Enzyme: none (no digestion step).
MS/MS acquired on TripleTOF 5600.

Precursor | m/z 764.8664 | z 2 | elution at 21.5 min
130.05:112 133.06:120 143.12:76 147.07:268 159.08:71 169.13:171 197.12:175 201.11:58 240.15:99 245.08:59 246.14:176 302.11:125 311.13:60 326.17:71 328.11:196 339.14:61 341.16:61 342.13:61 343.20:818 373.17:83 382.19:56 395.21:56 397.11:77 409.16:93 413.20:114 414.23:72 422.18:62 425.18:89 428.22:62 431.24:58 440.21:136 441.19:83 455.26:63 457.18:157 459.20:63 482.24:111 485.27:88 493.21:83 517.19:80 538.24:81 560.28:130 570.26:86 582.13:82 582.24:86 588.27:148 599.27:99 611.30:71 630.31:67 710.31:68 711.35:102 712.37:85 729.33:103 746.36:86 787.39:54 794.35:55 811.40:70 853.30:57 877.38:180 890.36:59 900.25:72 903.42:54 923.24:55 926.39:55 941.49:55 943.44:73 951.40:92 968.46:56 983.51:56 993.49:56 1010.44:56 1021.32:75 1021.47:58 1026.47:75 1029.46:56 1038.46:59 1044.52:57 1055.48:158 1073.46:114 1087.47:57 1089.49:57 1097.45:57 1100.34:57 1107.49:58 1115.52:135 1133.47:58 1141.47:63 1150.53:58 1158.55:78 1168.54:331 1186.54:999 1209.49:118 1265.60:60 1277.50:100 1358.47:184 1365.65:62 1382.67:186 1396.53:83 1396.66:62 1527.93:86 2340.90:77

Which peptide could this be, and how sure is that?
1) FPDDLPGSNTAAPVQ (prob. 99%)

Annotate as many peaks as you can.
147.07 [y1], 246.14 [y2], 343.20 [y3], 414.23 [y4], 485.27 [y5], 787.39 [y8], 941.49 [y10], 588.27 [b5], 943.44 [b9], 1115.52 [b11], 1186.54 [b12], 1382.67 [b14], 130.05 [y1-NH3], 326.17 [y3-NH3], 342.13 [b3-H2O], 457.18 [b4-H2O], 570.26 [b5-H2O], 926.39 [b9-NH3], 1026.47 [b10-H2O], 1097.45 [b11-H2O], 1168.54 [b12-H2O], 1265.60 [b13-H2O], 1365.65 [b14-NH3], 560.28 [a5], 1158.55 [a12], 328.11 [int PDD]

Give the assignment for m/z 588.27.
That peak, m/z 588.27, is b5: the first 5 residues (FPDDL), charge 1+.

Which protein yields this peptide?
Tumor necrosis factor receptor superfamily member 5 (CD40, P25942), residues 238 to 252.

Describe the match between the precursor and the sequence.
Compared with the calculated m/z (764.8675), the error amounts to -1.5 ppm.

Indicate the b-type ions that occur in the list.
b5, b9, b11, b12 and b14.